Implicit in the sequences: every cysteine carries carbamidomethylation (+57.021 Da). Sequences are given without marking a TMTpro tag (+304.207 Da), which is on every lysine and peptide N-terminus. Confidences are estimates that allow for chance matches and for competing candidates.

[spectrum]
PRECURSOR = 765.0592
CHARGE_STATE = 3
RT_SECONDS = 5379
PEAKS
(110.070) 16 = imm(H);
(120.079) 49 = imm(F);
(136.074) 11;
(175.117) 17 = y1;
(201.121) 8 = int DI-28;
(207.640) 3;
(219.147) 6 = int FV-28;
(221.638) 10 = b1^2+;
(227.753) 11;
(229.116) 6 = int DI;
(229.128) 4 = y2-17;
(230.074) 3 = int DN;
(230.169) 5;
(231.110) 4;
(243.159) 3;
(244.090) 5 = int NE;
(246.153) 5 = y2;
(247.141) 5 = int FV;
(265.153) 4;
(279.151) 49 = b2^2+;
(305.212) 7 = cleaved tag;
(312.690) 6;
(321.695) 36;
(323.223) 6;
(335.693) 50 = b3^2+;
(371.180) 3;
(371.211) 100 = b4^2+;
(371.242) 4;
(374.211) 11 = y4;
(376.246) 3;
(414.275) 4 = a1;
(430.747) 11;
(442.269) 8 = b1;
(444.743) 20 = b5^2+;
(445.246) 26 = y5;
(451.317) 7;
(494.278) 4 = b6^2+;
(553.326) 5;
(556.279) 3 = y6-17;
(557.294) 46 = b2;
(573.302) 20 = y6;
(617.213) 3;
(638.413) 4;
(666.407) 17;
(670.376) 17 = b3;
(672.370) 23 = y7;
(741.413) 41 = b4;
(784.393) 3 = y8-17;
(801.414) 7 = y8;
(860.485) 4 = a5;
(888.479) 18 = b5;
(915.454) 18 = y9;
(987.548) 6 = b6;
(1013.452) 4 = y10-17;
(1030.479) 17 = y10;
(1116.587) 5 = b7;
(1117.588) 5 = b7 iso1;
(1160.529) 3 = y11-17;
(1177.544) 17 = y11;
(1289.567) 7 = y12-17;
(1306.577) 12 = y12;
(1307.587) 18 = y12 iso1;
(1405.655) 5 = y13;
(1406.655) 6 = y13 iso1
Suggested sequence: HDIAFVEFDNEVQAGAAR
Estimated confidence: 0.99
Molecular formula: C95[13C]7H154N26[15N]2O32
Calculated monoisotopic mass: 2292.1459 Da
Error: +4.3 ppm
Explained intensity: 83%
Backbone bonds with an ion: 16 of 17
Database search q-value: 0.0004
Stretches of unproven order: G15-A16

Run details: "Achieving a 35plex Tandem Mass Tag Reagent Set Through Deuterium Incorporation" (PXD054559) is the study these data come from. Sample source (organism): Homo sapiens. Recorded for this sample: material: cells. Enzymatic digestion was performed using trypsin. Peptides were fragmented with HCD.